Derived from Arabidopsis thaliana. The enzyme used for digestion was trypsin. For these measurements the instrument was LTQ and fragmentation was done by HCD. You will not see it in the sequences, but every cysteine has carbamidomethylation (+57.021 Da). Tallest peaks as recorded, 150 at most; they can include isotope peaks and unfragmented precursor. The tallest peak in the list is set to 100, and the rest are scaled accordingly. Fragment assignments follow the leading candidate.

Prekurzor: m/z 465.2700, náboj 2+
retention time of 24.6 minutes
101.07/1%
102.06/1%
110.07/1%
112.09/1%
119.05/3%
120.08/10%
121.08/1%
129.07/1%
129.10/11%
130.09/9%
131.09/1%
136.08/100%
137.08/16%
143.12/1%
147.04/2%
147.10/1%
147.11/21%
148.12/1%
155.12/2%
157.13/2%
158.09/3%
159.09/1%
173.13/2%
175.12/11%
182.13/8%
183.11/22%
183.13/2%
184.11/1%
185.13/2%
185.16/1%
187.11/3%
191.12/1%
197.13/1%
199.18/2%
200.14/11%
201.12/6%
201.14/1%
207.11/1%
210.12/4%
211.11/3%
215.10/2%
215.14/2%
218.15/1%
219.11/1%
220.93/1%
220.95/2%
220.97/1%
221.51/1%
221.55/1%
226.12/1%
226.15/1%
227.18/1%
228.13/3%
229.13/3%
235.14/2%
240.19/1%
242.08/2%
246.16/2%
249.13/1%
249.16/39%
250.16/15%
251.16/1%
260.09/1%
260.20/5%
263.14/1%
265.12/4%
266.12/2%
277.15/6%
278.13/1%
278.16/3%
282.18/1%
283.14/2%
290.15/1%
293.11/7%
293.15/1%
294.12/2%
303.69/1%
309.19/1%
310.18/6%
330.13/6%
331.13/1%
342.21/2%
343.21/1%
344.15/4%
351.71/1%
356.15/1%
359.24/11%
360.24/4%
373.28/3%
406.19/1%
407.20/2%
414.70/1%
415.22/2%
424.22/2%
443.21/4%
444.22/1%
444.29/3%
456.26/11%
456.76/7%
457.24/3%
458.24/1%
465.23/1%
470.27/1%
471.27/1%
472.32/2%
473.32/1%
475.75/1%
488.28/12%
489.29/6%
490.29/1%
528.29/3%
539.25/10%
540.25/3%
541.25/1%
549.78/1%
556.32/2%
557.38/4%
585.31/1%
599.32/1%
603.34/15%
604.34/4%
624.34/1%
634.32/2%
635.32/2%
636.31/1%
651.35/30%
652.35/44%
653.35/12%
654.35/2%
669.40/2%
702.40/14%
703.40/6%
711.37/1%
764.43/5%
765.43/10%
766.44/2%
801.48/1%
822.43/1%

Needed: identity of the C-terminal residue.
That is lysine (K).

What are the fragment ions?
- a1+, 101.07
- y1-H2O+, 129.10
- y1-NH3+, 130.09
- y1-NH3+ isotope, 131.09
- y1+, 147.11
- y1+ isotope, 148.12
- a2+, 200.14
- a2+ isotope, 201.14
- b2-H2O+, 210.12
- b2-NH3+, 211.11
- b2+, 228.13
- y2+, 260.20
- b3-H2O+, 309.19
- b3-NH3+, 310.18
- VDD internal, 330.13
- VDD internal isotope, 331.13
- DDL internal, 344.15
- y6++, 351.71
- y3+, 373.28
- b4-H2O+, 424.22
- VDDL internal, 443.21
- p-H2O++, 456.26
- p-H2O++ isotope, 456.76
- b5-H2O+, 539.25
- b5-H2O+ isotope, 540.25
- b5-H2O+ 2nd isotope, 541.25
- y5+, 603.34
- y5+ isotope, 604.34
- y6+, 702.40
- y6+ isotope, 703.40
- y7+, 801.48

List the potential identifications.
- QVVDDLIK, 0.99

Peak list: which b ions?
b2.

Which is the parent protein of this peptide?
Protein argonaute 4 (AGO4, Q9ZVD5), residues 522 to 529 (not unique: other genes encoding it, 4).

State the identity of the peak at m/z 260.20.
Peak m/z 260.20 -> y2+: the last 2 residues (IK), charge 1+.